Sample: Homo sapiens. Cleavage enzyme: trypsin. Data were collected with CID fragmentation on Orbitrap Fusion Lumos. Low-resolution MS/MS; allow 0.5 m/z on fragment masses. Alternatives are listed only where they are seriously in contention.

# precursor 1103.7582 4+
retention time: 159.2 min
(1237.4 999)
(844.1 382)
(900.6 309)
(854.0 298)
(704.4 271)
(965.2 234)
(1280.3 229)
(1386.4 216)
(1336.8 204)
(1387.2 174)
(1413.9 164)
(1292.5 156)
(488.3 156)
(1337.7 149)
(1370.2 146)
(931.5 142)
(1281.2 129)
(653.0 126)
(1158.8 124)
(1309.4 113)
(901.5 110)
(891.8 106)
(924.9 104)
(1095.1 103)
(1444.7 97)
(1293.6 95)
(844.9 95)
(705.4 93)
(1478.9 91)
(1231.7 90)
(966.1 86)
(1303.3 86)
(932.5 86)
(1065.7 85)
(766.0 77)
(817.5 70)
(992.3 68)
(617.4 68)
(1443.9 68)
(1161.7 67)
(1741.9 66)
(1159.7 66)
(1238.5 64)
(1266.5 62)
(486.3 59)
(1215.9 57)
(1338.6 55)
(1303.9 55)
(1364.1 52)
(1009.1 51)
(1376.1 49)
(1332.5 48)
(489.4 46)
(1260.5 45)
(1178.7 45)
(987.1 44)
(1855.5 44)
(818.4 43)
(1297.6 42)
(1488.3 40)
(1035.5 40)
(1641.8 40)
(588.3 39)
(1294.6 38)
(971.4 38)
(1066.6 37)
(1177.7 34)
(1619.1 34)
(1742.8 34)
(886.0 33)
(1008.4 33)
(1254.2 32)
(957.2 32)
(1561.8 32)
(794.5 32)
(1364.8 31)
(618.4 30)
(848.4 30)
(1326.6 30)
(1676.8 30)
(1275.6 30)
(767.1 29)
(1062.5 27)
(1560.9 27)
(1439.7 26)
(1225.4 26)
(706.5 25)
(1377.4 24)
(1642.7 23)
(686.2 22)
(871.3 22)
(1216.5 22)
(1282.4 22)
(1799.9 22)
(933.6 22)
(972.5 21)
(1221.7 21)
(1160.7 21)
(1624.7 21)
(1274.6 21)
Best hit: [TMT6plex]-SRDNGPDGM[Oxidation]EPEGVIESNWNEIVDSFDDMNLSESLLR
Probability correct: 99%
Formula: C182[13C]4H288N49[15N]O70S2
Mass error: -0.5 ppm
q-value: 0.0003
Source protein: Eukaryotic initiation factor 4A-I (EIF4A1, P60842)
Protein positions: 9-45
Measured neutral mass: 4411.004 Da
Order taken from the database: S1-D3, N4-D7, G8-E10, P11-V14, S17-N18, N20-E21, S34-R37
Peak assignments: 844.1 = b14 2+; 900.6 = b15 2+; 704.4 = y6; 965.2 = b16 2+; 1280.3 = b21 2+; 1386.4 = b23 2+; 1336.8 = b22 2+; 1292.5 = y11; 488.3 = y4; 931.5 = y8; 653.0 = b10 2+; 1158.8 = b19 2+; 1293.6 = y11 iso1; 705.4 = y6 iso1; 932.5 = y8 iso1; 1065.7 = b18 2+; 817.5 = y7; 617.4 = y5; 1443.9 = b24 2+; 489.4 = y4 iso1; 818.4 = y7 iso1; 1641.8 = y14; 588.3 = b3; 971.4 = b7; 1177.7 = y10; 618.4 = y5 iso1; 1275.6 = y11-NH3; 1062.5 = y9; 1560.9 = b26 2+; 1439.7 = y12; 1642.7 = y14 iso1; 1799.9 = b15; 972.5 = b7 iso1; 1624.7 = y14-NH3; 1274.6 = y11-H2O